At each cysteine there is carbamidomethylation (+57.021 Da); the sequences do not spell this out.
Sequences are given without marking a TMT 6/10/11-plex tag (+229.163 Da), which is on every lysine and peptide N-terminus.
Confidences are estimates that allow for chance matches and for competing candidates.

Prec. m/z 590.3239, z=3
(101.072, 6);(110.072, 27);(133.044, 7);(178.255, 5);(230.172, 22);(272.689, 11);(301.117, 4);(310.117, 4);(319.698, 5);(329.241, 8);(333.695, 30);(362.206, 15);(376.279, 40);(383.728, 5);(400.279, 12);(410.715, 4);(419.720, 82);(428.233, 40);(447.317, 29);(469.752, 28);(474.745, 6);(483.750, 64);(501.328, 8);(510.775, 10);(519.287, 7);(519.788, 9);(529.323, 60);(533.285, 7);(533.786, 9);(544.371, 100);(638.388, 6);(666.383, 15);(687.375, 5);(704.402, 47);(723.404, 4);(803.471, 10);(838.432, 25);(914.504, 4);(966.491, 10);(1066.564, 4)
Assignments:
mz,ion
376.279,y1
447.317,y2
544.371,y3
272.689,y3 2+
704.402,y4
803.471,y5
329.241,b1
400.279,b2
529.323,b3
666.383,b4
333.695,b4 2+
723.404,b5
362.206,b5 2+
838.432,b6
419.720,b6 2+
966.491,b7
483.750,b7 2+
533.285,b8 2+
687.375,y4-NH3
914.504,y6-NH3
410.715,b6-H2O 2+
474.745,b7-H2O 2+
501.328,a3
638.388,a4
301.117,GDQ internal
310.117,HGD internal
101.072,imm(Q)
110.072,imm(H)
133.044,imm(C(cam))
230.172,whole tag
533.786,b8 2+ isotope
First choice: VAEHGDQVCPAK (0.99)
Mods: only the fixed ones; Chemical formula: C70[13C]8H127N19[15N]2O23S; Calculated mass: 1767.9343 Da; Precursor mass error: +8.8 ppm; Intensity explained: 86%; Bonds covered: 11 of 11; Protein match: Alkyl hydroperoxide reductase C (Dhaf_0476, B8FTZ4); Taxon: Desulfitobacterium hafniense; Peptide ends: one end was not made by the enzyme; Order not fixed by the main ion series: none

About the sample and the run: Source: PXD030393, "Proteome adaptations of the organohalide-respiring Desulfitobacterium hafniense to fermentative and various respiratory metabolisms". The sample material stems from Desulfitobacterium hafniense DCB-2. The sample: strain: DCB-2; material: cells; extract: OFF-Gel peptide fraction; fraction: 04. Protease used: trypsin. Acquisition: HCD on Orbitrap Fusion Lumos.